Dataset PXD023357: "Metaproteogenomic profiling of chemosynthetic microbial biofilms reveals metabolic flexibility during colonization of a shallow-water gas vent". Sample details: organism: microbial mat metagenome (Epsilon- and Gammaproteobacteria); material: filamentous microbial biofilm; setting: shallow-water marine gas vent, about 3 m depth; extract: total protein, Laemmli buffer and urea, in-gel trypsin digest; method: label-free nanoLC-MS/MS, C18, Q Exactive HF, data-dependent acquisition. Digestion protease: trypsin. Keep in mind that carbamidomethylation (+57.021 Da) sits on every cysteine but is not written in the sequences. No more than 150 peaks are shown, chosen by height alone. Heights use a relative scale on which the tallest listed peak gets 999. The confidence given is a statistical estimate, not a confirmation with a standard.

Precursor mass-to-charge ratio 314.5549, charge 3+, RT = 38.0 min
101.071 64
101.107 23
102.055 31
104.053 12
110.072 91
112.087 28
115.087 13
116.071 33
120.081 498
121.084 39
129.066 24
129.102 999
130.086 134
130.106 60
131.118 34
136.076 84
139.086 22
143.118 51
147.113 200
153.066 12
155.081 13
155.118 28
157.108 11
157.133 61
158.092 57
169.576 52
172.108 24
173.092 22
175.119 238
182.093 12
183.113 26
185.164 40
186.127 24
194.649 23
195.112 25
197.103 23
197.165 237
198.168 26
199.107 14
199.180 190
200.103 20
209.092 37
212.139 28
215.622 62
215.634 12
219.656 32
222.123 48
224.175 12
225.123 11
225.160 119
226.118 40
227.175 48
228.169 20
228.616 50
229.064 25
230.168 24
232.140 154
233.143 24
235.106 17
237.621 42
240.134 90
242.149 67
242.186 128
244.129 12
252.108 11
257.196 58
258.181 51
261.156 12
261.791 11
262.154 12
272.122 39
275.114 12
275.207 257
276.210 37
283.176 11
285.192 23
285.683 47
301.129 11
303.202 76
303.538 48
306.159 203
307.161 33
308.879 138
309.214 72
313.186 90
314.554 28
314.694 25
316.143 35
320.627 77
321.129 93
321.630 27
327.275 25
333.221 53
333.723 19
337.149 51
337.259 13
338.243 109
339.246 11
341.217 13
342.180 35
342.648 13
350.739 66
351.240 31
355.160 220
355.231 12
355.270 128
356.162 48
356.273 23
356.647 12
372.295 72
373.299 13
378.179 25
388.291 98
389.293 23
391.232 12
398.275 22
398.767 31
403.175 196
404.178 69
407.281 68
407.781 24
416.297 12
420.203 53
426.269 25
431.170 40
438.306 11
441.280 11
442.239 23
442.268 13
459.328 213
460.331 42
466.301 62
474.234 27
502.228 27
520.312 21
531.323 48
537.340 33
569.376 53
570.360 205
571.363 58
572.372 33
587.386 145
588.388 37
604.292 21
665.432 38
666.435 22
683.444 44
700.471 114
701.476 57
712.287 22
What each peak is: 129.10 (y1-H2O), 275.21 (y2), 459.33 (y4), 570.36 (y5-NH3), 147.11 (y1), 587.39 (y5), 308.88 (parent-NH3+++), 130.09 (y1-NH3), 242.19 (b2), 355.27 (b3), 225.16 (b2-NH3), 700.47 (y6), 338.24 (b3-NH3), 388.29 (y3), 313.19 (internal LQA), 309.21 (parent-NH3+++ M+1), 407.28 (y7++), 350.74 (y6++), 101.07 (imm(Q)), 466.30 (b4-NH3), 130.11 (y1-H2O M+1), 571.36 (y5-NH3 M+1), 257.20 (y2-H2O), 701.48 (y6 M+1), 258.18 (y2-NH3), 285.68 (y5-NH3++), 683.44 (y6-NH3), 460.33 (y4 M+1), 588.39 (y5 M+1), 276.21 (y2 M+1), 537.34 (b5-NH3), 398.77 (y7-NH3++), 351.24 (y6++ M+1), 314.55 (parent+++), 426.27 (internal ILQA), 327.28 (a3), 407.78 (y7++ M+1), 230.17 (y4++), 194.65 (y3++), 389.29 (y3 M+1), 101.11 (a1), 356.27 (b3 M+1), 398.28 (b7++), 337.26 (b3-H2O), 224.18 (b2-H2O), 355.23 (internal ILQ), 441.28 (internal QAIK), 339.25 (b3-NH3 M+1)
Call: KILQAIKK - probable, 95%; KIIQALKK - unlikely, 5%
The I/L forms fit the peaks equally well.
Error: -0.5 ppm
Cleavages seen: 7 of 7
Measured neutral mass: 940.643 Da